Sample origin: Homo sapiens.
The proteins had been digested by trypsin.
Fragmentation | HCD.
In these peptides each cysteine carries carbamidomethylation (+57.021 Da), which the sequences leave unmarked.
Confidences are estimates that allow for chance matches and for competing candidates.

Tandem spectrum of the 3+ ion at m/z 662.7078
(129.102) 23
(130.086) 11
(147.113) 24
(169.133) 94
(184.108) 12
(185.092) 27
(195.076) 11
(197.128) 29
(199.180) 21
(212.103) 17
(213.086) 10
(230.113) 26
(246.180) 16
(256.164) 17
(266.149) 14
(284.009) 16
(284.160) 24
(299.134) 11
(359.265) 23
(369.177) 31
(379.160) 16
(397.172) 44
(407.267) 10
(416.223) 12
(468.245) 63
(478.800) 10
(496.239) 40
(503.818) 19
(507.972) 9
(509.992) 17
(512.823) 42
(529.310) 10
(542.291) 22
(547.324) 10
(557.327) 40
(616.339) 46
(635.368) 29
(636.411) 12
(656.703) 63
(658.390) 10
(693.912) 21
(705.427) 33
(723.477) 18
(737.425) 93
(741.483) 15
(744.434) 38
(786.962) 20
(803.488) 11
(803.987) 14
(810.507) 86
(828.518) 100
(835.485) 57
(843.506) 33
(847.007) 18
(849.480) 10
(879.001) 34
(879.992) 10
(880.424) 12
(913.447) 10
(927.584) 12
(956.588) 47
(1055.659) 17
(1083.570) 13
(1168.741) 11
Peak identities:
  737.425 y14^2
  656.703 parent-H2O^3
  835.485 y16^2
  956.588 y9
  616.339 y6
  397.172 b4-NH3
  496.239 b5-NH3
  557.327 y16^3
  744.434 y7
  879.001 y17^2
  705.427 y14-CH4SO^2
  843.506 y8
  230.113 b2
  284.160 internal SPV
  693.912 y13^2
  786.962 y15^2
  847.007 y17-CH4SO^2
  212.103 b2-H2O
  1055.659 y10
  266.149 internal SPV-H2O
  803.987 y16-CH4SO^2 M+1
  416.223 y4
  299.134 b3-H2O
  1168.741 y11
  803.488 y16-CH4SO^2
  658.390 y12^2
  529.310 y5
  478.800 y9^2
  213.086 b2-NH3
  913.447 b9-H2O
Best hit: QTSPVSAM(ox)LVLVKSLSGPR (prob. 99%)
Modified residues: oxidation on M8
Elemental formula: C86H152N24O27S
Backbone bonds with an ion: 14 of 18
Stretches of unproven order: Q1-T2, S16-R19